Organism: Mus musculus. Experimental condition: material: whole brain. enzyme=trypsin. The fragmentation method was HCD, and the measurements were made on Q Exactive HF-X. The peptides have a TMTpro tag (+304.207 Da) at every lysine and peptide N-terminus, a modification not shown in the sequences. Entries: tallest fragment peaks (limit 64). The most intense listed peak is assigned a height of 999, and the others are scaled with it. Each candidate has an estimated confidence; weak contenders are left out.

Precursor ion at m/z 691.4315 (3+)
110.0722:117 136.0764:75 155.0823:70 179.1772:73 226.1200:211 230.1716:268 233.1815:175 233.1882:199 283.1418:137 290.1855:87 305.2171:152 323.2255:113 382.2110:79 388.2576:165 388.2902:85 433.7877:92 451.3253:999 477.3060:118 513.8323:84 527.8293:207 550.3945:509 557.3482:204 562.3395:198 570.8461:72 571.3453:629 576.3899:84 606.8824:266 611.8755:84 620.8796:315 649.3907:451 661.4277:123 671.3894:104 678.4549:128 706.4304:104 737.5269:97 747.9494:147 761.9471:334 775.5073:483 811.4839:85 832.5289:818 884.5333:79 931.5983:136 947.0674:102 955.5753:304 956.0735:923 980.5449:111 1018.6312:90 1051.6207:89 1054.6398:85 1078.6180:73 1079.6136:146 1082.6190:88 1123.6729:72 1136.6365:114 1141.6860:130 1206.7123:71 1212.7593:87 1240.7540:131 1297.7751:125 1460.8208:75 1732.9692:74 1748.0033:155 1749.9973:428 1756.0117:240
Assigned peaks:
ion	m/z
y1 +K	451.3253
y2 +V	550.3945
y3 +Q	678.4549
y4 +P	775.5073
y4++	388.2576
y5 +G	832.5289
y6 +V	931.5983
y7 +S	1018.6312
y9 +ST	1206.7123
b1 +K	737.5269
b2++ +E	433.7877
b3++ +S	477.3060
b4++ +T	527.8293
b5 +S	1141.6860
b5++	571.3453
b6 +V	1240.7540
b6++	620.8796
b7 +G	1297.7751
b7++	649.3907
b9++ +PQ	761.9471
b10++ +V	811.4839
y3-NH3	661.4277
b5-H2O	1123.6729
b5-H2O++	562.3395
b6-H2O++	611.8755
a6	1212.7593
internal GP	155.0823
internal PQ	226.1200
internal GPQ	283.1418
internal VGPQ	382.2110
whole tag	305.2171
Best match: KESTSVGPQVK
Confidence: firm
Chemical formula: C73[13C]21H161N17[15N]6O27; Monoisotopic mass: 2071.2459 Da; Backbone bonds with an ion: 10 of 10; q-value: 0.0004; Organism: Mus musculus; Observed mass: 2071.273 Da; Order not shown by the fragments: none